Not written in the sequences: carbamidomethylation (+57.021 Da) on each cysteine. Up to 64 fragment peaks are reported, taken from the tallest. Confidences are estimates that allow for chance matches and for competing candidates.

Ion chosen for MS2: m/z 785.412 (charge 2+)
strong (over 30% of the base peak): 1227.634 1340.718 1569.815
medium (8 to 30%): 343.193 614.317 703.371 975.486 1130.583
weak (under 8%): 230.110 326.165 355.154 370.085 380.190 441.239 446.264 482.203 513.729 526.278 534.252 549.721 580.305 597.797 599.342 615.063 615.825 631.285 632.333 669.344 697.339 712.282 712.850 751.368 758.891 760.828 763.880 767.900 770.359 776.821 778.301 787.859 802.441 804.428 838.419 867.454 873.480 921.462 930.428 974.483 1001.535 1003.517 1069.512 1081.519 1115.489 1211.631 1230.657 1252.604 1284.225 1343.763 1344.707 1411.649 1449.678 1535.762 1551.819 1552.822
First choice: TQLPEQAVAEGWLK (99%)
PTMs: none; Formula: C71H112N18O22; Monoisotopic mass: 1568.8199 Da; Matched intensity: 72%; Bonds covered: 8 of 13; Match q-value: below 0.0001; From protein: Probable endonuclease LCL3 (PDIGIT_LOCUS14342, A0A9W4XR30); Location: 91-104; Protein's organism: Periconia digitata; Measured neutral mass: 1568.809 Da
Peak assignments: b2 230.110, b3-NH3 326.165, b3 343.193, y11++ 614.317, y5 632.333, b6 697.339, y6 703.371, b7-NH3 751.368, y7 802.441, b8 867.454, y8 873.480, b9-NH3 921.462, y9 1001.535, y10 1130.583, y11 1227.634, y12 1340.718, precursor 1569.815

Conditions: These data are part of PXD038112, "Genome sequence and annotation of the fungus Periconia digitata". Sampled organism(s): Periconia digitata. Mycelium ground in liquid nitrogen, sequential Tris/NaCl/urea/guanidine extraction, reduction, alkylation, trypsin digestion, C18 cleanup; nanoUHPLC timsTOF Pro PASEF DDA, Aurora C18 column, 57 min gradient. Recorded for this sample: strain: Y3 (CNCM I-4278); material: mycelium. Proteins were subjected to digestion with trypsin. These spectra were measured on timsTOF Pro.